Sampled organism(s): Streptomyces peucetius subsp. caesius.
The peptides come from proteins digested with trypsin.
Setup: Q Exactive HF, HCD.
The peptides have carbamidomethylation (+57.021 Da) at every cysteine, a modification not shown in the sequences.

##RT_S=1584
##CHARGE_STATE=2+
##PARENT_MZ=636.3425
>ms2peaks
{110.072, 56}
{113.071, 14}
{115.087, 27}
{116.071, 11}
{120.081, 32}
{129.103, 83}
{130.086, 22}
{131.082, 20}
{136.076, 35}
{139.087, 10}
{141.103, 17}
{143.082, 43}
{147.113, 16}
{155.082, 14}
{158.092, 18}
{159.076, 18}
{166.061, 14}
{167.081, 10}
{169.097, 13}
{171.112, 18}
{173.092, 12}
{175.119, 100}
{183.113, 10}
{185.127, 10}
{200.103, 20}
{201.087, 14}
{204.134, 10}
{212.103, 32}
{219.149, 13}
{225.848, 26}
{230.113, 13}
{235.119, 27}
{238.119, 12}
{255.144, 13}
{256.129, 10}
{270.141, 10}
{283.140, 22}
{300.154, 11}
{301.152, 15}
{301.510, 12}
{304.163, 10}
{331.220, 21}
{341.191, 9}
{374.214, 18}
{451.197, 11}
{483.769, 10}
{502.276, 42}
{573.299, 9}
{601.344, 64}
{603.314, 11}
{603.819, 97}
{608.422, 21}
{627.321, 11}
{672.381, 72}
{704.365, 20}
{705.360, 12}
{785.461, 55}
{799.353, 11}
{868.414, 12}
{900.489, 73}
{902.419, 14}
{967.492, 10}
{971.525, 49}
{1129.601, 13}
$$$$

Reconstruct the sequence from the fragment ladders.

The precursor m/z of 636.3425 at charge 2+ translates to a neutral mass of 1270.670 Da.

y series read C-terminus first; origin at water plus a proton (19.018):
y1 175.119: +156.101 = R
y3 374.214: +199.095 = tentatively A + Q, order unknown
y4 502.276: +128.062 = Q
y5 601.344: +99.068 = V
y6 672.381: +71.037 = A
y7 785.461: +113.080 = L/I
y8 900.489: +115.028 = D
y9 971.525: +71.036 = A
y11 1129.601: +158.076 = tentatively A + S, or G + T, order unknown
Interval from the last y ion to the full peptide (MH+): 142.08 = a gap consistent with A + A

b ladder, read from the N-terminal end, beginning with a proton (1.007):
b2 143.082: +142.075 = a gap consistent with A + A
b3 200.103: +57.021 = G
b4 301.152: +101.049 = T

These singly charged ions give only part of the sequence: (142.075 Da)GTADLAVQ(199.095 Da)R. Any L could be I.

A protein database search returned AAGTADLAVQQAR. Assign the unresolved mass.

142.075: AA, 142.074 by calculation
199.095: QA, 199.096 by calculation
Its calculated mass is 1270.663 Da, and the precursor gives 1270.670.

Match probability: 99%
Peak labels: y(1) (175.119), y(8) (900.489), y(6) (672.381), y(5) (601.344), y(7) (785.461), y(9) (971.525), b(2) (143.082), y(4) (502.276), internal AGT-H2O (212.103), a(2) (115.087), b(4)-H2O (283.140), b(3) (200.103), internal GT-CO (131.082), internal AV (171.112), internal GT (159.076), y(1)-NH3 (158.092), y(3) (374.214), b(4) (301.152), internal TA-H2O (155.082), internal AGT (230.113), y(11) (1129.601), internal TA (173.092), internal ADL (300.154)